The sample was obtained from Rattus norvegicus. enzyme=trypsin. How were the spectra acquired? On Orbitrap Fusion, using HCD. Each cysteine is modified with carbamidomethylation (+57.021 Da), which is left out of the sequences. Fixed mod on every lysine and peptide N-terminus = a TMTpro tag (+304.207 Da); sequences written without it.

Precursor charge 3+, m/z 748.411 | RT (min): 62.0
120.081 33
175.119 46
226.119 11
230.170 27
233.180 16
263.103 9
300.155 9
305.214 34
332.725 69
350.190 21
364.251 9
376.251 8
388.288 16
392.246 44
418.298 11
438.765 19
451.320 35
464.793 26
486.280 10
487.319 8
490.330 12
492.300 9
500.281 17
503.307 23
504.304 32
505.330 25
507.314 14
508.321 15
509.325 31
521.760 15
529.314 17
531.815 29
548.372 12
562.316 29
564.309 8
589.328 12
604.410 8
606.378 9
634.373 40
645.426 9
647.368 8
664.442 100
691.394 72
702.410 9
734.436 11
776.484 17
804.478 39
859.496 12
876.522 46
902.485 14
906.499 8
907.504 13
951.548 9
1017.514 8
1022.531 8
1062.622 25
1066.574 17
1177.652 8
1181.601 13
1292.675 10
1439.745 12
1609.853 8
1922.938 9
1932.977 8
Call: SLEGIFDDSVPDGKR
Confidence: confident, 99%
Mods: only the fixed ones | Formula: C86[13C]14H161N21[15N]4O32 | Calculated mass: 2242.2091 Da | Intensity explained: 61% | Cleavages seen: 11 of 14 | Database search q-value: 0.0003 | Protein: TIAM Rac1 associated GEF 1 (Tiam1, A0ABK0LCY7) | Order not shown by the fragments: S9-V10, P11-D12, G13-K14
Peaks accounted for:
120.08,immonium F
175.12,y1
263.10,internal FD
300.16,internal LEG
305.21,cleaved tag
332.73,y3^2
364.25,a1
392.25,b1
438.77,y5^2
487.32,b2-H2O
490.33,internal GK
505.33,b2
531.82,y7^2
589.33,y8^2
606.38,a3
634.37,b3
664.44,y3
691.39,b4
702.41,internal PDGK
776.48,a5
804.48,b5
859.50,y5-NH3
876.52,y5
951.55,b6
1062.62,y7
1066.57,b7
1177.65,y8
1181.60,b8
1292.68,y9
1439.75,y10
1609.85,y12